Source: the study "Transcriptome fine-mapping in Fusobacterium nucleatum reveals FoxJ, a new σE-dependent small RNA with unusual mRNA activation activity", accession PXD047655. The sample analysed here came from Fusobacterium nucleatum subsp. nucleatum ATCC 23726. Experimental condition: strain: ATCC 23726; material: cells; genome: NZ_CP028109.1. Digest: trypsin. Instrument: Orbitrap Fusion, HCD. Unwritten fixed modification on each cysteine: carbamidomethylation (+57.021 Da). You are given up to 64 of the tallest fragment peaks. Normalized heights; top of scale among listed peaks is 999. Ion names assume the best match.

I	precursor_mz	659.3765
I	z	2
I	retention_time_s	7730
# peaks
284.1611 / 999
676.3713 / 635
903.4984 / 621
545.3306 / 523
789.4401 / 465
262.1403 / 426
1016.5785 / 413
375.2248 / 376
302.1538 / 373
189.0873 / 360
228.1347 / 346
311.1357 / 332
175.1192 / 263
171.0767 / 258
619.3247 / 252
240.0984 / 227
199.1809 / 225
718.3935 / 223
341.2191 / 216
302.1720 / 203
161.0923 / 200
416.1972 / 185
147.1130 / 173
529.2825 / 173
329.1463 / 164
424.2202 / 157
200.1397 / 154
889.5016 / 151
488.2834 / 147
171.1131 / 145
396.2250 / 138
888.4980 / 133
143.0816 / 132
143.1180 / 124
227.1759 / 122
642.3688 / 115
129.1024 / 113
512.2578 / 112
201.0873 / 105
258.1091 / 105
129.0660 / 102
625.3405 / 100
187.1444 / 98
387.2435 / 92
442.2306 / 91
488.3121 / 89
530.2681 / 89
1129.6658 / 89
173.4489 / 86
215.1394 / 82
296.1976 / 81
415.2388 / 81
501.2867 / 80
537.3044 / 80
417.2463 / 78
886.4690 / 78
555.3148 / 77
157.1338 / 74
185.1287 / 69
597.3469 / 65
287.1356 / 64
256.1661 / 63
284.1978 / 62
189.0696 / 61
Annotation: 147.11: y1 | 262.14: y2 | 375.22: y3 | 488.31: y4 | 545.33: y5 | 676.37: y6 | 903.50: y8 | 1016.58: y9 | 1129.67: y10 | 189.09: b2 | 302.17: b3 | 129.10: y1-H2O | 886.47: y8-NH3 | 171.08: b2-H2O | 284.16: b3-H2O | 161.09: a2 | 143.12: internal GL-CO | 171.11: internal GL | 187.14: internal TL-CO | 189.07: internal MG | 199.18: internal LL-CO | 200.14: internal LN-CO | 215.14: internal TL | 227.18: internal LL | 228.13: internal LN | 284.20: internal GLL | 302.15: internal IMG | 341.22: internal LLN | 415.24: internal IMGL | 416.20: internal NIMG
Leading candidate: STLLNIMGLLDK - confident
Modified residues: none; Molecular formula: C58H104N14O18S; Precursor mass error: +0.8 ppm; Matched intensity: 63%; Cleavages seen: 9 of 11; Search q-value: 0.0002